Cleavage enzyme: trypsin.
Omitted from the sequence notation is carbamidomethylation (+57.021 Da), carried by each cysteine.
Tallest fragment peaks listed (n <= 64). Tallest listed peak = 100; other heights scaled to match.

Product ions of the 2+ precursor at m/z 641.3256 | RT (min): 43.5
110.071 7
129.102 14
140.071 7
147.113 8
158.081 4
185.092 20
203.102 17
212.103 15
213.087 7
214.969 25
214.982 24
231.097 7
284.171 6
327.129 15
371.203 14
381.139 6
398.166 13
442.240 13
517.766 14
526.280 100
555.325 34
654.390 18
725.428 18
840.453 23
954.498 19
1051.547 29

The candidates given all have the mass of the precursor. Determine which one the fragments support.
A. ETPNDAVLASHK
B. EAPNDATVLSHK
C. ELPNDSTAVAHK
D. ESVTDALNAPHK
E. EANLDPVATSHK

It's A: ETPNDAVLASHK. Matched b and y ions: 12 for A, 3 for B, 2 for C, 2 for D and 3 for E.

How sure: firm
What each peak is: 147.11 y1; 284.17 y2; 371.20 y3; 442.24 y4; 555.33 y5; 654.39 y6; 725.43 y7; 840.45 y8; 954.50 y9; 1051.55 y10; 526.28 y10^2; 231.10 b2; 129.10 y1-18; 517.77 y10-17^2; 213.09 b2-18; 203.10 a2; 212.10 internal-PN; 327.13 internal-PND; 398.17 internal-PNDA; 110.07 immonium H